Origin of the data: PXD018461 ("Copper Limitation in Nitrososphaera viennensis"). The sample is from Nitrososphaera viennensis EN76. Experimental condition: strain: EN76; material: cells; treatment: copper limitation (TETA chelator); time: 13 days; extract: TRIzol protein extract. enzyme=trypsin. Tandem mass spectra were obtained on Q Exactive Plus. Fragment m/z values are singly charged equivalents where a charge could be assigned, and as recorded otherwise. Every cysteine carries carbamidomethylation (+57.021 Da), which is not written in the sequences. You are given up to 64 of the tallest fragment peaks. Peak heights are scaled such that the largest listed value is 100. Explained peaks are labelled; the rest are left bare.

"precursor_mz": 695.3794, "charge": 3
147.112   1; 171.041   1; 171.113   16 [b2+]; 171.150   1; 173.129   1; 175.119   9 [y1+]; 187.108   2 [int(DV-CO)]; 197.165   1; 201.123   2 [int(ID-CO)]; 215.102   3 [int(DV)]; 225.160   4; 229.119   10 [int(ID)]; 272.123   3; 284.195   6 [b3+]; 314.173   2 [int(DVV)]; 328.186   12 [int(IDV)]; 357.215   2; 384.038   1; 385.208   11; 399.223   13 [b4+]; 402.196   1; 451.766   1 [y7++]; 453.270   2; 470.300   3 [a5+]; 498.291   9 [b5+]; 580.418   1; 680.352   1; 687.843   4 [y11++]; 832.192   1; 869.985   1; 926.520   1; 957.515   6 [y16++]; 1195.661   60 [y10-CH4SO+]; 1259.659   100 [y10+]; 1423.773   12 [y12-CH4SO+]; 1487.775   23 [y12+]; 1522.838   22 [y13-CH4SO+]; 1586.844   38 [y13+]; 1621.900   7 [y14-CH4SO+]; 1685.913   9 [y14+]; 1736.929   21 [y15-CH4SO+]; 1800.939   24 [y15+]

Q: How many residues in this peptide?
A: Length: 18 residues.

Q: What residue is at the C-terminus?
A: R, that is, arginine.

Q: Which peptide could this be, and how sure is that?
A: GIIDVVIDPMETRPM[+15.9949]IIR [fairly high, 95%]

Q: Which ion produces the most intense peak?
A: Ion: y10+. m/z: 1259.659. Corresponds to the last 10 residues (PMETRPMIIR), charge 1+.

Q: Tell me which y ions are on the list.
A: y1, y7, y10, y11, y12, y13, y14, y15 and y16.

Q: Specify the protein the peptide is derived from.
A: Acetyl-CoA/ propionyl-CoA carboxylase, carboxyltransferase subunit (accB, A0A060HG54), residues 475 to 492.